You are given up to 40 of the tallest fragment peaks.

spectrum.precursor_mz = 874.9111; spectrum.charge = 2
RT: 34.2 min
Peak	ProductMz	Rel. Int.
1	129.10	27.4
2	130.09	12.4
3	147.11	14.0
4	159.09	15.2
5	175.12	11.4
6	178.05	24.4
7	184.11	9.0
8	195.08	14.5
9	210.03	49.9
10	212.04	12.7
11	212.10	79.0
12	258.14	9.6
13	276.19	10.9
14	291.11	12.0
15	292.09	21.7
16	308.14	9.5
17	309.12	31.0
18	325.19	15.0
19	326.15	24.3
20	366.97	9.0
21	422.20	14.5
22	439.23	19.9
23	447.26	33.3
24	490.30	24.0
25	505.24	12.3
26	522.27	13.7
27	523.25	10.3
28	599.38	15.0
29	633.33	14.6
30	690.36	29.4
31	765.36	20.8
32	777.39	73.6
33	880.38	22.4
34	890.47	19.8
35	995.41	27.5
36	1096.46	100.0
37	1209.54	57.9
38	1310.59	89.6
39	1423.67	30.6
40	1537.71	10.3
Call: NPNLTITDDC(cam)DTITR
ID confidence: high, 99%
Modifications: carbamidomethylation on C10; Mass error: +1.7 ppm; Matched intensity: 60%; Cleavages seen: 10 of 14; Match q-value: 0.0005; Protein match: NACHT, LRR and PYD domains-containing protein 4 (NLRP4, Q96MN2); Order not shown by the fragments: N1-P2, C10-D11, T12-T14
Peaks accounted for:
| m/z | ion |
|---|---|
| 175.12 | y(1) |
| 184.11 | a(2) |
| 195.08 | b(2)-NH3 |
| 212.10 | b(2) |
| 308.14 | b(3)-H2O |
| 309.12 | b(3)-NH3 |
| 325.19 | int. PNL |
| 326.15 | b(3) |
| 422.20 | b(4)-NH3 |
| 439.23 | b(4) |
| 490.30 | y(4) |
| 522.27 | b(5)-H2O |
| 523.25 | b(5)-NH3 |
| 765.36 | y(6) |
| 880.38 | y(7) |
| 995.41 | y(8) |
| 1096.46 | y(9) |
| 1209.54 | y(10) |
| 1310.59 | y(11) |
| 1423.67 | y(12) |
| 1537.71 | y(13) |

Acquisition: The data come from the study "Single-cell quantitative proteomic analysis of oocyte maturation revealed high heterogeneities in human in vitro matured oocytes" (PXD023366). This one is from Homo sapiens. Single oocytes lysed in RapiGest, reduced with DTT, alkylated with iodoacetamide, digested with trypsin, desalted on StageTips; label-free LC-MS/MS on a Q Exactive HF. Recorded for this sample: material: oocyte (single cell); time: metaphase II; treatment: in vivo maturation. The digest was prepared with trypsin. Mass spectrometer: Q Exactive HF. Fragmentation method: HCD.